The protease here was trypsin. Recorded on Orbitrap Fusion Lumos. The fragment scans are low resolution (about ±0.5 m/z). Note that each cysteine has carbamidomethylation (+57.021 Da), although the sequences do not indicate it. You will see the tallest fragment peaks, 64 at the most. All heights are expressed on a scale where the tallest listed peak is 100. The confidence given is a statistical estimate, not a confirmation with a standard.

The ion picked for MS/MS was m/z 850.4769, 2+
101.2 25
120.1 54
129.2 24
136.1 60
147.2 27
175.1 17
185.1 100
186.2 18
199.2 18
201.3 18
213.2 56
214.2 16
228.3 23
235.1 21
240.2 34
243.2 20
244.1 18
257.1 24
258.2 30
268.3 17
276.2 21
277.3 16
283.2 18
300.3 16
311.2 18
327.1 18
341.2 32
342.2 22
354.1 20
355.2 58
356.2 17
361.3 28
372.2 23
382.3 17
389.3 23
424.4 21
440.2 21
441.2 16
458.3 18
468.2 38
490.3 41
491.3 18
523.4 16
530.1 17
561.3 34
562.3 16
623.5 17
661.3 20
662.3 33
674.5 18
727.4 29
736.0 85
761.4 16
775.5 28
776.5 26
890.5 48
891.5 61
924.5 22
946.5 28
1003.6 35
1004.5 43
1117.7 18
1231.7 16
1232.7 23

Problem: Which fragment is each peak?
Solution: 147.2 [y1 +K], 276.2 [y2 +E], 389.3 [y3 +L], 490.3 [y4 +T], 561.3 [y5 +A], 674.5 [y6 +L], 775.5 [y7 +T], 890.5 [y8 +D], 1003.6 [y9 +I], 1231.7 [y11 +DL], 213.2 [b2 +LV], 341.2 [b3 +Q], 129.2 [y1-H2O], 258.2 [y2-H2O], 372.2 [y3-NH3], 185.1 [a2], 491.3 [y4 iso1], 562.3 [y5 iso1]

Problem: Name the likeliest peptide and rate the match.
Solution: {"LVQQDLIDTLATLEK": 0.99}

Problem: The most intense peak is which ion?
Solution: The signal at m/z 185.1 is annotated a2: the first 2 residues (LV), charge 1+, minus CO.

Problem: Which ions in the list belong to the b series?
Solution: b2 and b3.